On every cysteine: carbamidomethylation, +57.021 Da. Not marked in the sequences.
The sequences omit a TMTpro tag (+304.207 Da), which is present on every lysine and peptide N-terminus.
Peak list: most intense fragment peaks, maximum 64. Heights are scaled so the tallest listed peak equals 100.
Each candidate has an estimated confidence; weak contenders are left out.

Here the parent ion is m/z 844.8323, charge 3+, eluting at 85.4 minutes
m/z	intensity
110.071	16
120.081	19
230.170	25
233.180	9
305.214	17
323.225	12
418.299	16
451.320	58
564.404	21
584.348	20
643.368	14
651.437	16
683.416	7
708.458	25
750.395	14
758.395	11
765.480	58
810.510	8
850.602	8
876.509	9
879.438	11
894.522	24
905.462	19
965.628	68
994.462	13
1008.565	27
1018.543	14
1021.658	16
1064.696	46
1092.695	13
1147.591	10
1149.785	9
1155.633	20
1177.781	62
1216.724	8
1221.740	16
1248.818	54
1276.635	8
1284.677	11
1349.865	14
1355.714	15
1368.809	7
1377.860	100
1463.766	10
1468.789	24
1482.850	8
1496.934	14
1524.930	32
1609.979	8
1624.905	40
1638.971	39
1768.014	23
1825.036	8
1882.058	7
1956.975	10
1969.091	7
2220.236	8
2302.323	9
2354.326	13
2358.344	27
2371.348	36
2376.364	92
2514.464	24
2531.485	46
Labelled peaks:
* 451.320 = y1
* 564.404 = y2
* 651.437 = y3
* 708.458 = y4
* 765.480 = y5
* 894.522 = y6
* 1008.565 = y7
* 1155.633 = y8
* 1284.677 = y9
* 1355.714 = y10
* 1468.789 = y11
* 418.299 = b1
* 850.602 = b2
* 965.628 = b3
* 1064.696 = b4
* 1177.781 = b5
* 1248.818 = b6
* 1377.860 = b7
* 1524.930 = b8
* 1638.971 = b9
* 1768.014 = b10
* 1825.036 = b11
* 1882.058 = b12
* 1969.091 = b13
* 876.509 = y6-H2O
* 1149.785 = a5
* 1349.865 = a7
* 1496.934 = a8
* 120.081 = imm(F)
* 305.214 = whole tag
Best candidate: IKDVLAEFNEGGSLK
Certainty: 0.99
PTMs: only the fixed ones; Precursor mass error: -1.2 ppm; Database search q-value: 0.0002; Precursor neutral mass: 2531.475 Da; Order taken from the database: none

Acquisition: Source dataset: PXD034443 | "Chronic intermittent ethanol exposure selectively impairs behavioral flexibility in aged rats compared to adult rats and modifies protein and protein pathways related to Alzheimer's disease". The biological material was derived from Rattus norvegicus. Sample conditions: material: hippocampus; time: young adult (8 weeks old at start); tmt mix: ethanol gavage and water gavage rats; fraction: 13. Digestion enzyme: trypsin. The mass spectrometer was Q Exactive HF.